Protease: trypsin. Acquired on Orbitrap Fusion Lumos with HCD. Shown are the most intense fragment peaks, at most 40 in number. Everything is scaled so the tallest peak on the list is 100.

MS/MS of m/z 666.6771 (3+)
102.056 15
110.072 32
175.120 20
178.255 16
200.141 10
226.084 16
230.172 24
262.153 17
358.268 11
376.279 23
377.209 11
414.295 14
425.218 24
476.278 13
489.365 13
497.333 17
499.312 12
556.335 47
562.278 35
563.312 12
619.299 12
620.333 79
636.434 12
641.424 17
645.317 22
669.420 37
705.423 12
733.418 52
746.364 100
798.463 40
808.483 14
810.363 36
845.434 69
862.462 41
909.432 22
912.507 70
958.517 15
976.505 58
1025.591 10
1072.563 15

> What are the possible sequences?
[TMT6plex]-M[Oxidation]VSGLENLVTM[Oxidation]HYSR (99%)

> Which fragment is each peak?
175.120 y(1); 262.153 y(2); 425.218 y(3); 562.278 y(4); 810.363 y(6); 909.432 y(7); 377.209 b(1); 476.278 b(2); 563.312 b(3); 620.333 b(4); 733.418 b(5); 862.462 b(6); 976.505 b(7); 645.317 y(5)-CH4SO; 746.364 y(6)-CH4SO; 845.434 y(7)-CH4SO; 958.517 y(8)-CH4SO; 499.312 b(3)-CH4SO; 556.335 b(4)-CH4SO; 669.420 b(5)-CH4SO; 798.463 b(6)-CH4SO; 912.507 b(7)-CH4SO; 1025.591 b(8)-CH4SO; 1072.563 b(8)-NH3; 705.423 a(5); 102.056 immonium E; 110.072 immonium H; 230.172 cleaved tag